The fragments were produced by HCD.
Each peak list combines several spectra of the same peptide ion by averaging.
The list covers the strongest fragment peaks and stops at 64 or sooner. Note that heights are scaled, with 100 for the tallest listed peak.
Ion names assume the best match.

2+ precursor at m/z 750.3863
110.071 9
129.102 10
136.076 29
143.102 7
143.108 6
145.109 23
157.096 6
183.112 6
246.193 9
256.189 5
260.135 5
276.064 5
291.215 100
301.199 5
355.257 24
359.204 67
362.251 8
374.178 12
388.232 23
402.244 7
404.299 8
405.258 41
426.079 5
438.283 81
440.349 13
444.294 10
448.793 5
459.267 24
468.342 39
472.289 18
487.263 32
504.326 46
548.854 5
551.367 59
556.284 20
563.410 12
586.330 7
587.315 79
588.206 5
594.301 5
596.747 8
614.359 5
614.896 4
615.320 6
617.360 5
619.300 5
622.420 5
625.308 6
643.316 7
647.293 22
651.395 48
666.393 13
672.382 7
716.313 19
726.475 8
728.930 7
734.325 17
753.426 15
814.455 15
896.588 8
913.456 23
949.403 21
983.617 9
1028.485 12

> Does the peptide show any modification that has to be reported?
Yes, this peptide carries an iTRAQ 4-plex tag on the N-terminus, carbamidomethylation on C5 and an iTRAQ 4-plex tag on K10.

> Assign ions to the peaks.
291.215 is y1, 438.283 is y2, 551.367 is y3, 666.393 is y4, 753.426 is y5, 913.456 is y6, 1028.485 is y7, 359.204 is b2, 472.289 is b3, 587.315 is b4, 949.403 is b7, 444.294 is a3, 276.064 is internal DC[Carbamidomethyl], 145.109 is cleaved tag

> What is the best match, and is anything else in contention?
[iTRAQ4plex]-VDIDC[Carbamidomethyl]SDIFK[iTRAQ4plex]
Reliability: very high
Could also be: none found

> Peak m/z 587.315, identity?
m/z: 587.315 | Ion: b4 | Description: the first 4 residues (VDID), charge 1+

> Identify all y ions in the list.
y1, y2, y3, y4, y5, y6 and y7.

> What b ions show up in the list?
b2, b3, b4 and b7.